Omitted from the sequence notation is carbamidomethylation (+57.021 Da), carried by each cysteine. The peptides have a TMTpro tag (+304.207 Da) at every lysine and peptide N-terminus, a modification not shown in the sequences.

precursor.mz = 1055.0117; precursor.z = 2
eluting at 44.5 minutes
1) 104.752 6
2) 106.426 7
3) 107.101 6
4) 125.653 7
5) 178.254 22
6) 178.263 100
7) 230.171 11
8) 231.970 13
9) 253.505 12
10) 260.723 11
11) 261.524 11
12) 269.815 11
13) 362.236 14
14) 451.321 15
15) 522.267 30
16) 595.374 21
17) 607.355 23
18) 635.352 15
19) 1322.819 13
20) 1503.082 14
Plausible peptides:
#1 GCLPCNCNSFGSK [strong]
PTMs: only the fixed ones
Share of listed intensity explained: 33%
Backbone bonds with an ion: 5 of 12
Observed mass: 2108.009 Da
Order not shown by the fragments: P4-F10, G11-S12
Labelled peaks: 522.267 b2 | 607.355 a3 | 595.374 y3 | 635.352 b3 | 451.321 y1 | 362.236 b1

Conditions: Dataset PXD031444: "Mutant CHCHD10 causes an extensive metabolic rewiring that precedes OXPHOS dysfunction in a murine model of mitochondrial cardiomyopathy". Species: Mus musculus. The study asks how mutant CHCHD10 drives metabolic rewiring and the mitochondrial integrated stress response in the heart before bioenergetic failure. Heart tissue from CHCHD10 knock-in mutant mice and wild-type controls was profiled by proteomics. Sample details: material: heart. Proteins were digested with trypsin. Spectra from Orbitrap Fusion Lumos, fragmentation method HCD.